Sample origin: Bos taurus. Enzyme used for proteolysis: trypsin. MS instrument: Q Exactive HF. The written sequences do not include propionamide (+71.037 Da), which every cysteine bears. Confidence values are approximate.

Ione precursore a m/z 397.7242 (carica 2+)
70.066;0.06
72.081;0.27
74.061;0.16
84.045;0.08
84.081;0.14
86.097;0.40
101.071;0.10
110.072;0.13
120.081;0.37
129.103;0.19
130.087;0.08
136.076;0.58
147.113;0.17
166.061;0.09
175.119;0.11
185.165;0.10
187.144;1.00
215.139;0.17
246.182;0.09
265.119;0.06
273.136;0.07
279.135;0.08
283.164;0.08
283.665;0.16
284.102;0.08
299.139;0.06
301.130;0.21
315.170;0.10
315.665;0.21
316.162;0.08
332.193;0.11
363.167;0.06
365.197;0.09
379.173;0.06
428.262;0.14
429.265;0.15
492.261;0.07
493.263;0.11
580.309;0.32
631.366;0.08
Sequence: TLTFNAK (confidence 0.80); else something unlisted (confidence 0.20)
Measured neutral mass: 793.434 Da
Fragment assignments:
| m/z | ion |
|---|---|
| 147.113 | y1 +K |
| 332.193 | y3 +NA |
| 580.309 | y5 +TF |
| 215.139 | b2 +TL |
| 129.103 | y1-H2O |
| 130.087 | y1-NH3 |
| 315.170 | y3-NH3 |
| 74.061 | a1 |
| 187.144 | a2 |
| 363.167 | internal TFN |
| 84.081 | immonium K-NH3 |
| 86.097 | immonium L/I |
| 120.081 | immonium F |